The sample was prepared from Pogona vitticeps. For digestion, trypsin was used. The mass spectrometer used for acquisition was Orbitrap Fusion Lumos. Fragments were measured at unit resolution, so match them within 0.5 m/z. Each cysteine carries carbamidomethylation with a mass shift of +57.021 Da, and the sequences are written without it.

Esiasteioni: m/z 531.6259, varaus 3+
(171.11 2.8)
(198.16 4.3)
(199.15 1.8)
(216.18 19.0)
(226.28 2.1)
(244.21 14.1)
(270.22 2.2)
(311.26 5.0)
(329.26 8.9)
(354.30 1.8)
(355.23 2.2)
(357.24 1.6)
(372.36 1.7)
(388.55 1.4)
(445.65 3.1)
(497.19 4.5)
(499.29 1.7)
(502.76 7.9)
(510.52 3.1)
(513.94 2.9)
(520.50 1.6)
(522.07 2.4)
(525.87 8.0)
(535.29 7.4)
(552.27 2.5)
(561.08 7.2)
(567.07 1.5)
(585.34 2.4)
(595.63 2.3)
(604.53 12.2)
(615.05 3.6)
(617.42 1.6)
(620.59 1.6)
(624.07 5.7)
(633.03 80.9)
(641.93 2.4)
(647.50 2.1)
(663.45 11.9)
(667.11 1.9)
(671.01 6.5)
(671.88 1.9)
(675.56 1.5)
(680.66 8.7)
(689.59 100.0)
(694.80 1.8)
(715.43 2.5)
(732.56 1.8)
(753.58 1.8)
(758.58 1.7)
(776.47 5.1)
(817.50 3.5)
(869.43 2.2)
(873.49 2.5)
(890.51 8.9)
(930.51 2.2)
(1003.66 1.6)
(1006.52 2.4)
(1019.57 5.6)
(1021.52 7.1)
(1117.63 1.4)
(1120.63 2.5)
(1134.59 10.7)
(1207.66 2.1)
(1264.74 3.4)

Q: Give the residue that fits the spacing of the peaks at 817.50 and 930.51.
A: They sit 113.01 apart, and that matches leucine or isoleucine (L/I) (residue mass 113.08).

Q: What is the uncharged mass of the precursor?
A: That works out to 1591.856 Da: (m/z − 1.00728) × 3.

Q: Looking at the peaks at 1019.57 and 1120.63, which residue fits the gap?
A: A residue mass of 101.05, that of threonine (T), matches the observed gap of 101.06.

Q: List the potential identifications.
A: SKIGSTENIKYQPK
ID confidence: confident

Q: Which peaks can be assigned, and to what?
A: b2-H2O = 198.16 | b2 = 216.18 | y2-H2O = 226.28 | y2 = 244.21 | b3-H2O = 311.26 | b3 = 329.26 | y3-NH3 = 355.23 | y8 2+ = 510.52 | prec-H2O 3+ = 525.87 | y4 = 535.29 | y9 2+ = 561.08 | y10 2+ = 604.53 | y11 2+ = 633.03 | y5 = 663.45 | y12-H2O 2+ = 680.66 | y12 2+ = 689.59 | y6 = 776.47 | b8 = 817.50 | y7-NH3 = 873.49 | y7 = 890.51 | b9 = 930.51 | y8 = 1019.57 | y9 = 1120.63 | y10 = 1207.66 | y11 = 1264.74